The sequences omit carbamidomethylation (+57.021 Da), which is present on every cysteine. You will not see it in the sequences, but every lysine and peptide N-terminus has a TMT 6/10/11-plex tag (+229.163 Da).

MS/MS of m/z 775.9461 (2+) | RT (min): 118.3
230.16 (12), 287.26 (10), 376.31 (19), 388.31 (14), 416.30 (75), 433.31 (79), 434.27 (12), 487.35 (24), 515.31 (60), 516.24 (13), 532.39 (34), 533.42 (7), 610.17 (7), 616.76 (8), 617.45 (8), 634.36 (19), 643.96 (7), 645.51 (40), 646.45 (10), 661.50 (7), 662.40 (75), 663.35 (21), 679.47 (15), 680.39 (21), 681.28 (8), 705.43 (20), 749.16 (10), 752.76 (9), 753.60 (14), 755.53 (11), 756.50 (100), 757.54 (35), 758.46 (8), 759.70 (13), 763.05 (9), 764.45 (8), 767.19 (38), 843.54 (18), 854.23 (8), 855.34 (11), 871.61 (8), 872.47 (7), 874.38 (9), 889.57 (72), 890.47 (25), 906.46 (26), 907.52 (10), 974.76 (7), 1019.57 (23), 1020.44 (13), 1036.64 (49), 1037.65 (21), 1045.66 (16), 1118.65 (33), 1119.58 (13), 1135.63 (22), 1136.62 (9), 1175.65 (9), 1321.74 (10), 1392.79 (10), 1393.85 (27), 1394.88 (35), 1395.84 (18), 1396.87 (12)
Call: GEVFN(+0.98)ELVGK
Chance of being right: 0.85
Other possibilities: none in contention
Modifications: deamidation on N5 | Calculated mass: 1549.8758 Da | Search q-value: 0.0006 | Source protein: Integrin beta-1 (ITGB1, P05556) | Position in protein: 229-238 | Organism: Homo sapiens | Observed mass: 1549.878 Da
Labelled peaks:
230.16 12 n/a
287.26 10 b1
376.31 19 y1
388.31 14 a2
416.30 75 b2
433.31 79 y2
434.27 12 y2+i
487.35 24 a3
515.31 60 b3
516.24 13 b3+i
532.39 34 y3
533.42 7 y3+i
610.17 7 n/a
616.76 8 n/a
617.45 8 n/a
634.36 19 a4
643.96 7 n/a
645.51 40 y4
646.45 10 y4+i
661.50 7 n/a
662.40 75 b4
663.35 21 b4+i
679.47 15 n/a
680.39 21 n/a
681.28 8 n/a
705.43 20 n/a
749.16 10 n/a
752.76 9 n/a
753.60 14 n/a
755.53 11 n/a
756.50 100 n/a
757.54 35 n/a
758.46 8 n/a
759.70 13 n/a
763.05 9 n/a
764.45 8 n/a
767.19 38 precursor-H2O(2+)
843.54 18 n/a
854.23 8 n/a
855.34 11 n/a
871.61 8 y6-H2O
872.47 7 n/a
874.38 9 n/a
889.57 72 y6
890.47 25 y6+i
906.46 26 b6
907.52 10 b6+i
974.76 7 n/a
1019.57 23 b7
1020.44 13 b7+i
1036.64 49 y7
1037.65 21 y7+i
1045.66 16 n/a
1118.65 33 b8
1119.58 13 b8+i
1135.63 22 y8
1136.62 9 y8+i
1175.65 9 b9
1321.74 10 n/a
1392.79 10 n/a
1393.85 27 n/a
1394.88 35 n/a
1395.84 18 n/a
1396.87 12 n/a

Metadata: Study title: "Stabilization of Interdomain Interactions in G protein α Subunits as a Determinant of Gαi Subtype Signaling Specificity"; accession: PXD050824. organism=Homo sapiens. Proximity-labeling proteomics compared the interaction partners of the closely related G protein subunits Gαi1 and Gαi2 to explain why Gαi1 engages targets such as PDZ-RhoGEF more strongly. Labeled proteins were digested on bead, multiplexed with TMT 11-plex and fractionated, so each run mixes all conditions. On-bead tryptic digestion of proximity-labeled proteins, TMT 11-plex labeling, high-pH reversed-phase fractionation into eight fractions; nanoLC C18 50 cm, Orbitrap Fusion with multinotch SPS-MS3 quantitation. Peptides were generated by digestion with trypsin. The instrument was Orbitrap Fusion, and the fragmentation method was CID. Expect fragment mass errors of up to 0.5 m/z.